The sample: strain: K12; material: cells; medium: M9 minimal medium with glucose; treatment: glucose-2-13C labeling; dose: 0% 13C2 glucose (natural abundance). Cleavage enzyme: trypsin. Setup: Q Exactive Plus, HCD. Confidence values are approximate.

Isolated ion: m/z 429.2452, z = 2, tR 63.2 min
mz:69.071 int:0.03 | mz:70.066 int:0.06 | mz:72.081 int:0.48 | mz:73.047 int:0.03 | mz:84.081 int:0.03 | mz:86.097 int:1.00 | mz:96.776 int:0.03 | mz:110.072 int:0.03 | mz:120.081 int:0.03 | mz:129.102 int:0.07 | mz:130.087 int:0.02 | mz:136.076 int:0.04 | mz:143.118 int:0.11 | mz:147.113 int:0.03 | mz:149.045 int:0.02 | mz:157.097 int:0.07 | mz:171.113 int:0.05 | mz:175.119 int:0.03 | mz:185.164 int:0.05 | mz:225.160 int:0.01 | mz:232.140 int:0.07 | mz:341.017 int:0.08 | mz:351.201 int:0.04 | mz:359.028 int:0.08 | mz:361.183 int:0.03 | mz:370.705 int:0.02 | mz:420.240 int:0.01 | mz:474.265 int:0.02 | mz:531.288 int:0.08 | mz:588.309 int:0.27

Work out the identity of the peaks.
- y1 +R, 175.119
- y2 +G, 232.140
- y3 +E, 361.183
- y4 +L, 474.265
- y5 +G, 531.288
- y6 +G, 588.309
- y7++ +I, 351.201
- b2 +VG, 157.097
- y8-H2O++, 370.705
- a2, 129.102
- precursor-H2O++, 420.240
- int GI-CO, 143.118
- int GI, 171.113
- V immonium, 72.081
- L/I immonium, 86.097

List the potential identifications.
1) VGIGGLEGR: almost certain

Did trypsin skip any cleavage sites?
None.

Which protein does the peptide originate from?
5-oxoprolinase subunit C (pxpC, P75745, Escherichia coli), residues 134 to 142.